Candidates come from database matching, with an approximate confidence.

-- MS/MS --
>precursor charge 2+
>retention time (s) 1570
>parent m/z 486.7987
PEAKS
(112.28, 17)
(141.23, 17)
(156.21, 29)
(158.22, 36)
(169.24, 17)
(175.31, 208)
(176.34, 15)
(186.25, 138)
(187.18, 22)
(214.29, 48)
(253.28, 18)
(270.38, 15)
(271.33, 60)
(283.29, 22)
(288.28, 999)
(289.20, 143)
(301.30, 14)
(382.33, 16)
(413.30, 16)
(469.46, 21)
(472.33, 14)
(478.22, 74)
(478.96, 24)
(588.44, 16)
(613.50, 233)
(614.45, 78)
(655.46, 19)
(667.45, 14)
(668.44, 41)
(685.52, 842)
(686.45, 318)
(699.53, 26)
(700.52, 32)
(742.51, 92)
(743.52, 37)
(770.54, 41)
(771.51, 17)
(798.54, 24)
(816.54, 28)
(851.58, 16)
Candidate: MRRLQIR 50% / other 50%
Fragment assignments: 175.31 -> y1 | 685.52 -> y5 | 798.54 -> b6 | 158.22 -> y1-NH3 | 770.54 -> a6 | 288.28 -> y2 or b2 | 686.45 -> y5 13C

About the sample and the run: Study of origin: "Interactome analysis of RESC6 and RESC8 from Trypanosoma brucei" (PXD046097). The sample was taken from Trypanosoma brucei. The sample: strain: procyclic form 29-13; material: mitochondrial extract; extract: streptavidin pulldown of biotinylated proteins; genotype: RESC8-TurboID, RESC14 RNAi. Proteins were cut into peptides with trypsin. Recorded with HCD fragmentation (instrument: Orbitrap Fusion Lumos). Fragments were measured at unit resolution, so match them within 0.5 m/z.